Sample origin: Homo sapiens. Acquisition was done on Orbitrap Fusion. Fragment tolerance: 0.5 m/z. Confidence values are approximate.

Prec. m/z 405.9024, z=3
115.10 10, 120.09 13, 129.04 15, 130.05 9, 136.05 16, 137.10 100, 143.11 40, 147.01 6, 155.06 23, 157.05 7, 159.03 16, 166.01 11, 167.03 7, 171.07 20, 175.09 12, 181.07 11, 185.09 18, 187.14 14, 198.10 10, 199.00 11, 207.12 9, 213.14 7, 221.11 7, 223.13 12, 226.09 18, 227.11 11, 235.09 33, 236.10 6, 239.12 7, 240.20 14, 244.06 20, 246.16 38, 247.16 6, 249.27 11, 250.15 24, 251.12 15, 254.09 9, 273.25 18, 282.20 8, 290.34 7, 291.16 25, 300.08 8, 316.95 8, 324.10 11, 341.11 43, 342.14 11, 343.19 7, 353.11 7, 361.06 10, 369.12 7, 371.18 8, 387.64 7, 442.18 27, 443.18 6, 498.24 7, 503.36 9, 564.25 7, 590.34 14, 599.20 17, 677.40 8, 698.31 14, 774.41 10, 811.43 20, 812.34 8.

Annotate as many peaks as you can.
137.10: y1-H2O, 155.06: y1, 171.07: a2, 181.07: b2-H2O, 199.00: b2, 273.25: y2-H2O, 291.16: y2, 387.64: y7++, 442.18: b4, 443.18: b4 isotope, 503.36: y4, 590.34: y5, 677.40: y6, 774.41: y7

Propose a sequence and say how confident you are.
  TPQDPSSVLK(+8.01)K(+8.01)	near certain, 99%

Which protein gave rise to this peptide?
Guanine nucleotide-binding protein-like 1 (GNL1, P36915), residues 263 to 273.

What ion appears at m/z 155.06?
m/z 155.06 is due to y1, that is, the last residue (K), charge 1+.